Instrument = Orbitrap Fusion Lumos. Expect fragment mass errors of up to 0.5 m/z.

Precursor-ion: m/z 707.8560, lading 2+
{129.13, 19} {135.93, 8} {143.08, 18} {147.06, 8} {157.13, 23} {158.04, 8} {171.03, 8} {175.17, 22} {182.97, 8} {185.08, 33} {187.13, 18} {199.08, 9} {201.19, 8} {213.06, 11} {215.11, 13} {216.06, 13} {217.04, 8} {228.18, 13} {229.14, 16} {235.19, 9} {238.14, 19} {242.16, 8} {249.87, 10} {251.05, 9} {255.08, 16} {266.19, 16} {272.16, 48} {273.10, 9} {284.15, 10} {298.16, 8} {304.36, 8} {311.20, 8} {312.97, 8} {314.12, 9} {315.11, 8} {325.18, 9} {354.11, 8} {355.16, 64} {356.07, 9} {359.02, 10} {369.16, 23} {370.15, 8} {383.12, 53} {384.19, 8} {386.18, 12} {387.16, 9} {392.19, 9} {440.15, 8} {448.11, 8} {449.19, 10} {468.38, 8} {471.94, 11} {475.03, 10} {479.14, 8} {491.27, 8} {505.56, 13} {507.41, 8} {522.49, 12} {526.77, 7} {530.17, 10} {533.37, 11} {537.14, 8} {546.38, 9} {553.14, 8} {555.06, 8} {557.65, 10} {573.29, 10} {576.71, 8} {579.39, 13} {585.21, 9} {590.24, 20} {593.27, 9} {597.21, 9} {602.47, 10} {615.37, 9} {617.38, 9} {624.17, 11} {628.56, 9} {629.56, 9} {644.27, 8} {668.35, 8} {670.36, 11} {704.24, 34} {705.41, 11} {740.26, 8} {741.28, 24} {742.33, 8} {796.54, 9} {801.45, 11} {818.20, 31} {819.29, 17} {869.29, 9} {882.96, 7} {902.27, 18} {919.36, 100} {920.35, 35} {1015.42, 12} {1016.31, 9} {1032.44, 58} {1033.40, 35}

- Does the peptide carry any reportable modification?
  Yes, report ammonia loss on the N-terminus.

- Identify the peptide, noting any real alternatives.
  (-17.03)-QTAVITNNGFNPR [0.99]

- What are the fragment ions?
  y1+ 175.17, y2+ 272.16, y3+ 386.18, y5+ 590.24, y6+ 704.24, y7+ 818.20, y8+ 919.36, y9+ 1032.44, b2+ 213.06, b3+ 284.15, b4+ 383.12, b6+ 597.21, y2-NH3+ 255.08, y3-NH3+ 369.16, y9-NH3+ 1015.42, b5-NH3+ 479.14, a2+ 185.08, a4+ 355.16, b4+ iso1 384.19, y6+ iso1 705.41, y7+ iso1 819.29, y8+ iso1 920.35, y9-NH3+ iso1 1016.31, y9+ iso1 1033.40

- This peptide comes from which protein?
  1-phosphatidylinositol 4,5-bisphosphate phosphodiesterase delta-1 (Plcd1, P10688), residues 671 to 683.

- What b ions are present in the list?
  b2, b3, b4 and b6.